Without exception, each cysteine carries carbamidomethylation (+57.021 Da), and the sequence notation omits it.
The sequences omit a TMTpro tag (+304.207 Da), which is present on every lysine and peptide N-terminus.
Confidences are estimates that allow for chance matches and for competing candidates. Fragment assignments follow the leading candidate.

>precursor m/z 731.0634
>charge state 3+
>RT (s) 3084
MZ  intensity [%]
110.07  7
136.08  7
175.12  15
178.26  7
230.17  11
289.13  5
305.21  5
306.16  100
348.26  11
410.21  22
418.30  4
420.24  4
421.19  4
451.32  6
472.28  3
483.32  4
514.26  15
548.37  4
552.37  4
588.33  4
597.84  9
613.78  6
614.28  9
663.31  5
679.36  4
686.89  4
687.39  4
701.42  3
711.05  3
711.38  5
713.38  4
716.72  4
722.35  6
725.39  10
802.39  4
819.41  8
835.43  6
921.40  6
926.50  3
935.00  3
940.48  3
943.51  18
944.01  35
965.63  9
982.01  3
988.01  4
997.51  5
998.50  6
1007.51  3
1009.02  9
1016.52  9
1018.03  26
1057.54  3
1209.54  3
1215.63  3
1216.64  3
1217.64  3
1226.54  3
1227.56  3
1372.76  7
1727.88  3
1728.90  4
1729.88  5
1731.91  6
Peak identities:
| m/z | ion |
|---|---|
| 175.12 | y1+ +R |
| 306.16 | y2+ +M |
| 421.19 | y3+ +D |
| 819.41 | y6+ +LRE |
| 410.21 | y6++ |
| 1226.54 | y9+ +YED |
| 613.78 | y9++ |
| 418.30 | b1+ +L |
| 965.63 | b3+ +KD |
| 483.32 | b3++ |
| 1372.76 | b6+ +YED |
| 686.89 | b6++ |
| 943.51 | b10++ |
| 289.13 | y2-NH3+ |
| 802.39 | y6-NH3+ |
| 935.00 | b10-NH3++ |
| 725.39 | precursor-NH3+++ |
| 514.26 | EDLR internal |
| 136.08 | imm(Y) |
| 305.21 | intact tag |
| 614.28 | y9++ M+1 |
| 687.39 | b6++ M+1 |
| 944.01 | b10++ M+1 |
Plausible peptides: {"LKDYEDLREDMR": 0.99}
Modifications: only the fixed ones | Chemical formula: C82[13C]14H157N21[15N]4O30S | Calculated mass: 2190.1600 Da | Precursor error: +3.8 ppm | Backbone bonds with an ion: 6 of 11 | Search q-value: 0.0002 | Source protein: Laminin subunit gamma-1 (Lamc1, P02468) | Position in protein: 1302-1313 | Measured neutral mass: 2190.168 Da | Order not fixed by the main ion series: K2-D3, Y4-D6, L7-E9

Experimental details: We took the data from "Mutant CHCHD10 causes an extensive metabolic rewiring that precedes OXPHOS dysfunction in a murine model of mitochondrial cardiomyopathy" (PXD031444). The sample under study is from Mus musculus. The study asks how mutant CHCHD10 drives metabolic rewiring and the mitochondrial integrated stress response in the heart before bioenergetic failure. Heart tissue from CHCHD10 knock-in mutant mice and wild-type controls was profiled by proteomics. Sample details: material: heart. The digesting enzyme was trypsin. Tandem mass spectra were obtained on Orbitrap Fusion Lumos by means of HCD fragmentation.